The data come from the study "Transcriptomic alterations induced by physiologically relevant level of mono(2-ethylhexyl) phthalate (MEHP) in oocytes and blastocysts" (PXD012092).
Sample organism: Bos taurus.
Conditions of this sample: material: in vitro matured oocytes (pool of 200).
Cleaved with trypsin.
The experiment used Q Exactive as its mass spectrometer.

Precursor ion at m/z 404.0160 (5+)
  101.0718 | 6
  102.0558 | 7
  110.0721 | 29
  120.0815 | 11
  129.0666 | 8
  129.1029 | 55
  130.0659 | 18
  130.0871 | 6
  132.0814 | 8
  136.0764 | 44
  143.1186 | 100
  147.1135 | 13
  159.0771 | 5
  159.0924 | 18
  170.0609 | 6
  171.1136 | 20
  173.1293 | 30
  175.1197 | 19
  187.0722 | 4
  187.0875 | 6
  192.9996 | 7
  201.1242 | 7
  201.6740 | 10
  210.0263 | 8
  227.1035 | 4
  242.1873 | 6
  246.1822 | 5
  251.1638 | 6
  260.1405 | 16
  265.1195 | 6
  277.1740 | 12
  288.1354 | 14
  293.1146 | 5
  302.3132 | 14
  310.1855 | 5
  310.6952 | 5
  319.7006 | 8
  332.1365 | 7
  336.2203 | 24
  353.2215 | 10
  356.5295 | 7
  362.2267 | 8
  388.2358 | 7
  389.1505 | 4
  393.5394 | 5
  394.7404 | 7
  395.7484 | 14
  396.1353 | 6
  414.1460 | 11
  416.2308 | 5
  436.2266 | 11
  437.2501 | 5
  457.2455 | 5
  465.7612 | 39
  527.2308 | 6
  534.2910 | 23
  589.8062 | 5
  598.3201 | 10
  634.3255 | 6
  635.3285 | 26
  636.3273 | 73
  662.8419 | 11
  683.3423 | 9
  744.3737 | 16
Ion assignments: y1 +R (175.1197), y5 2+ (336.2203), y7 2+ +SD (437.2501), y8 2+ +G (465.7612), y9 2+ +H (534.2910), y9 3+ (356.5295), y10 2+ +Q (598.3201), y11 2+ +E (662.8419), y12 2+ +Y (744.3737), b2 +LK (242.1873), y8-NH3 2+ (457.2455), y10-NH3 2+ (589.8062), internal KTW (416.2308), immonium Q (101.0718), immonium E (102.0558), immonium H (110.0721), immonium Y (136.0764), immonium W (159.0924)
Candidate peptides:
1. LKTWYEQHGSDLNLRR	secure
Modified residues: none; Matched intensity: 31%; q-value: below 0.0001; Organism: Bos taurus; Measured neutral mass: 2015.044 Da; Residues whose order the peaks leave open: L1-K2, T3-W4, S10-D11, L12-R15